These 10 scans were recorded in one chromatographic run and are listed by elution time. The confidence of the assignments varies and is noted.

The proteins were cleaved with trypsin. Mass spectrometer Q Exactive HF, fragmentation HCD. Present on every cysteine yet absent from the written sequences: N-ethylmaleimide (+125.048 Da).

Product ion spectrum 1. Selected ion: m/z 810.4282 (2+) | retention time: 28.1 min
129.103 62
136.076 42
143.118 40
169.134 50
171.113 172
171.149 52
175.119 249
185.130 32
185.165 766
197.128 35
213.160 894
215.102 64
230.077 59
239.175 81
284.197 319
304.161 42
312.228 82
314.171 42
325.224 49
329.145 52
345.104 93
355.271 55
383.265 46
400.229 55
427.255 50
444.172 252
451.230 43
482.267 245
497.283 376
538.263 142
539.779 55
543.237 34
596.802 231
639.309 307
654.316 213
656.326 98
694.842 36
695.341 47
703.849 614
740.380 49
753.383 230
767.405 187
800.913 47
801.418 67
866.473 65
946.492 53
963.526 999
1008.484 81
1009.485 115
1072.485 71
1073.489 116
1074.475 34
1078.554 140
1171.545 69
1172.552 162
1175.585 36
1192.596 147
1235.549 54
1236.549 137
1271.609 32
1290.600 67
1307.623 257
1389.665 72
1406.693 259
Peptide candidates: {"IVVDNDPVKTSFER via the M+1 peak": "99%"}
Modifications: none; Calculated monoisotopic mass: 1617.8362 Da; Cleavages seen: 12 of 13
Explained peaks: 175.119 -> y1 +R, 304.161 -> y2 +E, 451.230 -> y3 +F, 538.263 -> y4 +S, 639.309 -> y5 +T, 767.405 -> y6 +K, 866.473 -> y7 +V, 963.526 -> y8 +P, 482.267 -> y8²⁺, 1078.554 -> y9 +D, 539.779 -> y9²⁺, 1192.596 -> y10 +N, 596.802 -> y10²⁺, 1307.623 -> y11 +D, 654.316 -> y11²⁺, 1406.693 -> y12 +V, 703.849 -> y12²⁺, 213.160 -> b2 +IV, 312.228 -> b3 +V, 427.255 -> b4 +D, 656.326 -> b6 +ND, 753.383 -> b7 +P, 946.492 -> y8-NH3, 1290.600 -> y11-NH3, 1389.665 -> y12-NH3, 694.842 -> y12-H2O²⁺, 695.341 -> y12-NH3²⁺, 185.165 -> a2, 800.913 -> precursor-H2O²⁺, 801.418 -> precursor-NH3²⁺, 169.134 -> internal PV-CO, 197.128 -> internal PV, 215.102 -> internal VD, 230.077 -> internal DN, 314.171 -> internal VVD, 325.224 -> internal PVK, 329.145 -> internal VDN, 345.104 -> internal DND, 444.172 -> internal VDND

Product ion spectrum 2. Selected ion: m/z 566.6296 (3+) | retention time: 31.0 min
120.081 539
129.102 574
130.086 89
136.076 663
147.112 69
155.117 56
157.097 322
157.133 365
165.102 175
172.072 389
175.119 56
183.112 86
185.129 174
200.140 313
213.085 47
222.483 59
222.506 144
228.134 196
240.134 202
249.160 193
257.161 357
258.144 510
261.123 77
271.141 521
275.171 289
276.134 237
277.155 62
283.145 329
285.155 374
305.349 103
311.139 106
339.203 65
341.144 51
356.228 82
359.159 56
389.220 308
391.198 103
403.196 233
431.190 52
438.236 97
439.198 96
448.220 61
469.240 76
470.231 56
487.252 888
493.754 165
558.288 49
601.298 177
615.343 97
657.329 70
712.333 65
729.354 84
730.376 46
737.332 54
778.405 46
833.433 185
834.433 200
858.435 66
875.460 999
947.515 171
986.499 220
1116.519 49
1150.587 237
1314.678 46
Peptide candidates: {"VGNLYFQPYKPDQK via the M+1 peak": "99%"}
Modifications: none; Calculated monoisotopic mass: 1695.8621 Da; Cleavages seen: 10 of 13
Explained peaks: 147.112 -> y1 +K, 275.171 -> y2 +Q, 487.252 -> y4 +PD, 615.343 -> y5 +K, 778.405 -> y6 +Y, 875.460 -> y7 +P, 438.236 -> y7²⁺, 1150.587 -> y9 +FQ, 657.329 -> y10²⁺ +Y, 157.097 -> b2 +VG, 271.141 -> b3 +N, 130.086 -> y1-NH3, 257.161 -> y2-H2O, 258.144 -> y2-NH3, 469.240 -> y4-H2O, 858.435 -> y7-NH3, 986.499 -> y8-NH3, 493.754 -> y8-NH3²⁺, 129.102 -> a2, 172.072 -> internal GN, 200.140 -> internal NL-CO, 213.085 -> internal PD, 228.134 -> internal NL, 249.160 -> internal LY-CO, 261.123 -> internal PY, 276.134 -> internal FQ, 277.155 -> internal LY, 283.145 -> internal YF-CO, 285.155 -> internal GNL, 311.139 -> internal YF, 341.144 -> internal PDQ, 389.220 -> internal PYK, 391.198 -> internal NLY, 439.198 -> internal YFQ, 448.220 -> internal GNLY, 601.298 -> internal PYKPD, 729.354 -> internal PYKPDQ, 120.081 -> imm(F), 136.076 -> imm(Y)

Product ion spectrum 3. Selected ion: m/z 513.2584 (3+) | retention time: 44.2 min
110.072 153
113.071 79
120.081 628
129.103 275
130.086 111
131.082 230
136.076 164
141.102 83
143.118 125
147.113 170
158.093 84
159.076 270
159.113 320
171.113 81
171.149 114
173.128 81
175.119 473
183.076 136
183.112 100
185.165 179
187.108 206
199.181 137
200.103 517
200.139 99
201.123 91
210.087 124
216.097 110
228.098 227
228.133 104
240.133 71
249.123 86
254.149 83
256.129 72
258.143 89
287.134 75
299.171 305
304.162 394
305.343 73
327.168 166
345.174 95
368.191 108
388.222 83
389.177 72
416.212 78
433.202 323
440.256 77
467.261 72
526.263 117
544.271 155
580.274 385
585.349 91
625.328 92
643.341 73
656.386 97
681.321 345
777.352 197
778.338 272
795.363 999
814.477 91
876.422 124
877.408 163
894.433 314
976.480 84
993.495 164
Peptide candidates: {"ASSVAQVVNTFEER via the M+1 peak": "99%"}
Modifications: none; Calculated monoisotopic mass: 1535.7580 Da; Cleavages seen: 11 of 13
Explained peaks: 175.119 -> y1 +R, 304.162 -> y2 +E, 433.202 -> y3 +E, 580.274 -> y4 +F, 681.321 -> y5 +T, 795.363 -> y6 +N, 894.433 -> y7 +V, 993.495 -> y8 +V, 159.076 -> b2 +AS, 345.174 -> b4 +SV, 416.212 -> b5 +A, 544.271 -> b6 +Q, 643.341 -> b7 +V, 158.093 -> y1-NH3, 287.134 -> y2-NH3, 777.352 -> y6-H2O, 778.338 -> y6-NH3, 389.177 -> y6-H2O²⁺, 876.422 -> y7-H2O, 877.408 -> y7-NH3, 976.480 -> y8-NH3, 228.098 -> b3-H2O, 327.168 -> b4-H2O, 526.263 -> b6-H2O, 625.328 -> b7-H2O, 131.082 -> a2, 143.118 -> internal VA-CO, 159.113 -> internal SV-CO, 171.113 -> internal VA, 187.108 -> internal SV, 200.103 -> internal AQ, 200.139 -> internal QV-CO, 216.097 -> internal NT, 228.133 -> internal QV, 240.133 -> internal SVA-H2O, 249.123 -> internal TF, 258.143 -> internal SVA, 299.171 -> internal VAQ, 120.081 -> imm(F)

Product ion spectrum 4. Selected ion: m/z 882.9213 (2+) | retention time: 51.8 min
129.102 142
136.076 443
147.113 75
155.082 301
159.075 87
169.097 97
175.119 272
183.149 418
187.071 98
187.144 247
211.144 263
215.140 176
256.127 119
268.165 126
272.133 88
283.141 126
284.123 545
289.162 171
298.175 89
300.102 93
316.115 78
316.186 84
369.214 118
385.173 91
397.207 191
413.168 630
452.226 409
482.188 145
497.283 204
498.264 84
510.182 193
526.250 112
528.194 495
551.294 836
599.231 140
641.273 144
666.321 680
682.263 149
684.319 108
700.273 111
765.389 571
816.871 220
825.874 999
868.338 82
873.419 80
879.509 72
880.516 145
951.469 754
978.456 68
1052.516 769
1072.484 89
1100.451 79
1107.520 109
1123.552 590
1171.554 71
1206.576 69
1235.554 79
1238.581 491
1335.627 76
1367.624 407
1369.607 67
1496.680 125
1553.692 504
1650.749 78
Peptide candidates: {"LPGEEDATWVDVYNR via the M+1 peak": "99%"}
Modifications: none; Calculated monoisotopic mass: 1762.8162 Da; Cleavages seen: 14 of 14
Explained peaks: 175.119 -> y1 +R, 289.162 -> y2 +N, 452.226 -> y3 +Y, 551.294 -> y4 +V, 666.321 -> y5 +D, 765.389 -> y6 +V, 951.469 -> y7 +W, 1052.516 -> y8 +T, 1123.552 -> y9 +A, 1238.581 -> y10 +D, 1367.624 -> y11 +E, 684.319 -> y11²⁺, 1496.680 -> y12 +E, 1553.692 -> y13 +G, 1650.749 -> y14 +P, 825.874 -> y14²⁺, 211.144 -> b2 +LP, 268.165 -> b3 +G, 397.207 -> b4 +E, 526.250 -> b5 +E, 641.273 -> b6 +D, 272.133 -> y2-NH3, 816.871 -> y14-H2O²⁺, 183.149 -> a2, 369.214 -> a4, 873.419 -> precursor-H2O²⁺, 155.082 -> internal PG, 159.075 -> internal GE-CO, 187.071 -> internal GE, 284.123 -> internal PGE, 316.115 -> internal GEE, 413.168 -> internal PGEE, 528.194 -> internal PGEED, 599.231 -> internal PGEEDA, 136.076 -> imm(Y)

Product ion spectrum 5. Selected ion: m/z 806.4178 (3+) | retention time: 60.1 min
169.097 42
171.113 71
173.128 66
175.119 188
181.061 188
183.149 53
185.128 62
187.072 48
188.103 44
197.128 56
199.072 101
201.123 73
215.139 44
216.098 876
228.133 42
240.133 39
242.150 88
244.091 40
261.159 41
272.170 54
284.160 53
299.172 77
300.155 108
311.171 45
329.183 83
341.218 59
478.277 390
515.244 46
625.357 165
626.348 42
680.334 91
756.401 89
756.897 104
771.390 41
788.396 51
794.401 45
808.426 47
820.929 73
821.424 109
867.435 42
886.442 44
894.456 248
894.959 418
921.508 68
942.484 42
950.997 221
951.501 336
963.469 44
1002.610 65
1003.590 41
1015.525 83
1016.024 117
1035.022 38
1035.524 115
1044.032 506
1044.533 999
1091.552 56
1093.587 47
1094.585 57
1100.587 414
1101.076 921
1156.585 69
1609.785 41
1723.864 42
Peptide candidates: {"SQLGEIFEFDRATLKSDGVFR via the M+2 peak": "99%"}
Modifications: none; Calculated monoisotopic mass: 2414.2230 Da; Cleavages seen: 14 of 20
Explained peaks: 175.119 -> y1 +R, 478.277 -> y4 +GVF, 680.334 -> y6 +SD, 808.426 -> y7 +K, 921.508 -> y8 +L, 1093.587 -> y10 +AT, 625.357 -> y11²⁺ +R, 756.401 -> y13²⁺ +FD, 820.929 -> y14²⁺ +E, 894.456 -> y15²⁺ +F, 950.997 -> y16²⁺ +I, 1015.525 -> y17²⁺ +E, 1044.032 -> y18²⁺ +G, 1100.587 -> y19²⁺ +L, 216.098 -> b2 +SQ, 329.183 -> b3 +L, 515.244 -> b5 +GE, 942.484 -> y16-NH3²⁺, 1035.022 -> y18-H2O²⁺, 1035.524 -> y18-NH3²⁺, 1091.552 -> y19-H2O²⁺, 199.072 -> b2-NH3, 311.171 -> b3-H2O, 886.442 -> b8-H2O, 188.103 -> a2, 171.113 -> internal LG, 187.072 -> internal GE, 197.128 -> internal TL-H2O, 215.139 -> internal TL, 242.150 -> internal QL, 261.159 -> internal IF, 299.172 -> internal QLG, 300.155 -> internal LGE, 756.897 -> y13²⁺ iso1, 821.424 -> y14²⁺ iso1, 894.959 -> y15²⁺ iso1, 951.501 -> y16²⁺ iso1, 1016.024 -> y17²⁺ iso1, 1044.533 -> y18²⁺ iso1, 1094.585 -> y10 iso1

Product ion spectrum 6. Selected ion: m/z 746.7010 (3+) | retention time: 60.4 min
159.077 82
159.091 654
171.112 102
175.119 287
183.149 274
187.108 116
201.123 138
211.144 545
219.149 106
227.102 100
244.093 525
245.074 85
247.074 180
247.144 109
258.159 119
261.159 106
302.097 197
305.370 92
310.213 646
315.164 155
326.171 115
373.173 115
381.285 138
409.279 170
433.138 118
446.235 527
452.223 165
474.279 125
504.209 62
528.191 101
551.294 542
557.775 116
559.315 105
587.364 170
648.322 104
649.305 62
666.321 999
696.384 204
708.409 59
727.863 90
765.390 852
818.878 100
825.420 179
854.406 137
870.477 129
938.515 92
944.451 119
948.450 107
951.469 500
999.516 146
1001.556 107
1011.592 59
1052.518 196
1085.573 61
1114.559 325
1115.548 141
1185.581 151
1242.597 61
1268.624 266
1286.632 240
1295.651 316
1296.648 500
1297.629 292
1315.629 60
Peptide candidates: {"VAFRLPGEEDATWVDVYNR via the M+1 peak": "99%"}
Modifications: none; Calculated monoisotopic mass: 2236.0913 Da; Cleavages seen: 13 of 18
Explained peaks: 175.119 -> y1 +R, 452.223 -> y3 +YN, 551.294 -> y4 +V, 666.321 -> y5 +D, 765.390 -> y6 +V, 951.469 -> y7 +W, 1052.518 -> y8 +T, 171.112 -> b2 +VA, 474.279 -> b4 +FR, 587.364 -> b5 +L, 870.477 -> b8 +PGE, 999.516 -> b9 +E, 1114.559 -> b10 +D, 557.775 -> b10²⁺, 1185.581 -> b11 +A, 1286.632 -> b12 +T, 648.322 -> y5-H2O, 649.305 -> y5-NH3, 1268.624 -> b12-H2O, 727.863 -> b13-H2O²⁺, 183.149 -> internal LP-CO, 211.144 -> internal LP, 245.074 -> internal ED, 528.191 -> internal PGEED, 159.091 -> imm(W)

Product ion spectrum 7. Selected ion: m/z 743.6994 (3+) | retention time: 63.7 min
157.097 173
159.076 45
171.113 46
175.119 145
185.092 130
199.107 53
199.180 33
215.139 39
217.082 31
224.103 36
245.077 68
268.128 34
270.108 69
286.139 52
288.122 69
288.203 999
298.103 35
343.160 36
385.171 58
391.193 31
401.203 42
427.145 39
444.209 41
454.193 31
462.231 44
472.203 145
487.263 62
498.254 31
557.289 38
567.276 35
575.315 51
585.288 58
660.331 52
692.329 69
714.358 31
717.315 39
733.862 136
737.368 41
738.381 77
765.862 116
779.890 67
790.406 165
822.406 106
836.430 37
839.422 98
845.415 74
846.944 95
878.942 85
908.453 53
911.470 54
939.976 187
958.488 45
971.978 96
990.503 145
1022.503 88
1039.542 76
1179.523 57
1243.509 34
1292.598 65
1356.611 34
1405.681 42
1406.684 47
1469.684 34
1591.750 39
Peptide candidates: {"SPTGEIIFGGETM(ox)RFWDLR via the M+1 peak": "98%"}
Modifications: oxidation on M13; Calculated monoisotopic mass: 2227.0732 Da; Cleavages seen: 10 of 18
Explained peaks: 175.119 -> y1 +R, 288.203 -> y2 +L, 692.329 -> y11²⁺, 765.862 -> y12²⁺ +F, 822.406 -> y13²⁺ +I, 878.942 -> y14²⁺ +I, 971.978 -> y16²⁺ +GE, 1022.503 -> y17²⁺ +T, 714.358 -> y18³⁺ +P, 185.092 -> b2 +SP, 286.139 -> b3 +T, 343.160 -> b4 +G, 472.203 -> b5 +E, 585.288 -> b6 +I, 660.331 -> y11-CH4SO²⁺, 733.862 -> y12-CH4SO²⁺, 790.406 -> y13-CH4SO²⁺, 846.944 -> y14-CH4SO²⁺, 939.976 -> y16-CH4SO²⁺, 990.503 -> y17-CH4SO²⁺, 268.128 -> b3-H2O, 454.193 -> b5-H2O, 567.276 -> b6-H2O, 157.097 -> a2, 444.209 -> a5, 557.289 -> a6, 737.368 -> precursor-H2O³⁺, 159.076 -> internal TG, 171.113 -> internal PT-CO, 199.107 -> internal PT, 270.108 -> internal TGE-H2O, 288.122 -> internal TGE, 385.171 -> internal PTGE, 401.203 -> internal TGEI, 498.254 -> internal PTGEI

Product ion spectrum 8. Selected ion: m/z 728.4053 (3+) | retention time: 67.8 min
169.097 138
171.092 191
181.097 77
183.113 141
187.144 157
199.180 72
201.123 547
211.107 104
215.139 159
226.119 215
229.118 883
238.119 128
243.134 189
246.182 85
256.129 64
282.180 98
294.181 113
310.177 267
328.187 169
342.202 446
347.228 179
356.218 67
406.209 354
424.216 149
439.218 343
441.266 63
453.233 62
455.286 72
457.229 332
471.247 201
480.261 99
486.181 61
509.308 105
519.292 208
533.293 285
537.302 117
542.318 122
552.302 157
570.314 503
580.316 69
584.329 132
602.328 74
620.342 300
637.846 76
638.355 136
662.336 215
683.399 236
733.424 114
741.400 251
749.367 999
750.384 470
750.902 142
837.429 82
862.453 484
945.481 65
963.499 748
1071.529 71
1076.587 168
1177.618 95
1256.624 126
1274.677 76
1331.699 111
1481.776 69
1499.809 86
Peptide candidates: {"EVVELIPAGPTLTISEGETVK via the M+1 peak": "99%"}
Modifications: none; Calculated monoisotopic mass: 2181.1780 Da; Cleavages seen: 15 of 20
Explained peaks: 246.182 -> y2 +VK, 347.228 -> y3 +T, 533.293 -> y5 +GE, 662.336 -> y6 +E, 749.367 -> y7 +S, 862.453 -> y8 +I, 963.499 -> y9 +T, 1076.587 -> y10 +L, 1274.677 -> y12 +PT, 637.846 -> y12²⁺, 1331.699 -> y13 +G, 1499.809 -> y15 +PA, 229.118 -> b2 +EV, 328.187 -> b3 +V, 457.229 -> b4 +E, 570.314 -> b5 +L, 683.399 -> b6 +I, 945.481 -> y9-H2O, 580.316 -> y11-H2O²⁺, 1481.776 -> y15-H2O, 741.400 -> y15-H2O²⁺, 211.107 -> b2-H2O, 310.177 -> b3-H2O, 439.218 -> b4-H2O, 552.302 -> b5-H2O, 201.123 -> a2, 542.318 -> a5, 169.097 -> internal PA, 187.144 -> internal TL-CO, 215.139 -> internal TL, 226.119 -> internal PAG, 238.119 -> internal GPT-H2O, 243.134 -> internal EL, 256.129 -> internal GPT, 282.180 -> internal IPA, 342.202 -> internal VEL, 356.218 -> internal ELI, 424.216 -> internal PAGPT, 455.286 -> internal VELI, 537.302 -> internal PAGPTL

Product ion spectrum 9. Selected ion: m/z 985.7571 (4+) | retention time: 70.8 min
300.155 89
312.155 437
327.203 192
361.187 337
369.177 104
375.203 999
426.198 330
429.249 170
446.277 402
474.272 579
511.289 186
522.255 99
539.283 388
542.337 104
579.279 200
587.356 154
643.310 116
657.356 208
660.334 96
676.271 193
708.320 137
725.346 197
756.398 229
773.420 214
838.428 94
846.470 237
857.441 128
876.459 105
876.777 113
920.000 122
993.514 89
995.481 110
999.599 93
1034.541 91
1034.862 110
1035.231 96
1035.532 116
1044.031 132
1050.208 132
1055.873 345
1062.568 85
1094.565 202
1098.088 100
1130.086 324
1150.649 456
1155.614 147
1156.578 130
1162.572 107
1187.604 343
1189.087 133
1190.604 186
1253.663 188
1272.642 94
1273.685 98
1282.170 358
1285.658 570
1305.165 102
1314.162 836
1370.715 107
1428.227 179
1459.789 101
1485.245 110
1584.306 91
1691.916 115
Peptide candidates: {"IFNVLGEPVDNLGPVDATTM(ox)FPIHRPAPAFTQLDTK via the M+2 peak": "60%", "IFNVLGEPVDN(deam)LGPVDATTM(ox)FPIHRPAPAFTQLDTK via the M+1 peak": "30%"}
The 1 Da shift has two readings: isotope or deamidation.
Explained peaks for the leading candidate: 1691.916 -> y15, 846.470 -> y15²⁺, 920.000 -> y16²⁺ +F, 993.514 -> y17²⁺ +M(ox), 1094.565 -> y19²⁺ +TT, 1130.086 -> y20²⁺ +A, 1187.604 -> y21²⁺ +D, 1285.658 -> y23²⁺ +PV, 857.441 -> y23³⁺, 1314.162 -> y24²⁺ +G, 1370.715 -> y25²⁺ +L, 1485.245 -> y27²⁺ +DN, 1055.873 -> y29³⁺ +PV, 375.203 -> b3 +IFN, 474.272 -> b4 +V, 587.356 -> b5 +L, 773.420 -> b7 +GE, 1035.532 -> y18-NH3²⁺, 1062.568 -> y19-CH4SO²⁺, 1098.088 -> y20-CH4SO²⁺, 1253.663 -> y23-CH4SO²⁺, 1282.170 -> y24-CH4SO²⁺, 1305.165 -> y24-H2O²⁺, 756.398 -> b7-NH3, 446.277 -> a4, 300.155 -> internal LGE, 312.155 -> internal PVD, 327.203 -> internal NVL, 361.187 -> internal FNV, 369.177 -> internal GPVD, 426.198 -> internal PVDN, 539.283 -> internal PVDNL

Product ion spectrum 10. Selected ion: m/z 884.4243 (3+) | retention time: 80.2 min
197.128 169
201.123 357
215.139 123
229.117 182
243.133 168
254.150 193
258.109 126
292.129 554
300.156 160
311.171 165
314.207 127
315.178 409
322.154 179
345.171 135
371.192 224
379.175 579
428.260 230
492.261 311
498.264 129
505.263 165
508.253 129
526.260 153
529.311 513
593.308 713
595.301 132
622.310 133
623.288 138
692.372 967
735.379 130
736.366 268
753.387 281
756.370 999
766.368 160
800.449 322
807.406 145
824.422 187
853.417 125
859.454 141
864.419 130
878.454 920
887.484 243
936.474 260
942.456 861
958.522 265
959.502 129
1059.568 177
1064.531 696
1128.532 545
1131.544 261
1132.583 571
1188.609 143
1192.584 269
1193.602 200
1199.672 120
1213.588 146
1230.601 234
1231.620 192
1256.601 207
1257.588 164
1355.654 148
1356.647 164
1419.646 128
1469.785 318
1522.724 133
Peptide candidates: {"GGASGPVNIAYSGVYQWWYTIGM(ox)R via the M+2 peak": "99%"}
Modifications: oxidation on M23; Calculated monoisotopic mass: 2648.2482 Da; Cleavages seen: 13 of 23
Explained peaks: 322.154 -> y2 +M(ox)R, 379.175 -> y3 +G, 492.261 -> y4 +I, 593.308 -> y5 +T, 756.370 -> y6 +Y, 942.456 -> y7 +W, 1128.532 -> y8 +W, 1256.601 -> y9 +Q, 1419.646 -> y10 +Y, 526.260 -> b7, 753.387 -> b9 +NI, 824.422 -> b10 +A, 1131.544 -> b13 +YSG, 1230.601 -> b14 +V, 315.178 -> y3-CH4SO, 428.260 -> y4-CH4SO, 529.311 -> y5-CH4SO, 692.372 -> y6-CH4SO, 878.454 -> y7-CH4SO, 1064.531 -> y8-CH4SO, 1192.584 -> y9-CH4SO, 1355.654 -> y10-CH4SO, 508.253 -> b7-H2O, 735.379 -> b9-H2O, 736.366 -> b9-NH3, 807.406 -> b10-NH3, 1213.588 -> b14-NH3, 498.264 -> a7, 254.150 -> internal GPV, 311.171 -> internal PVN, 1356.647 -> y10-CH4SO iso1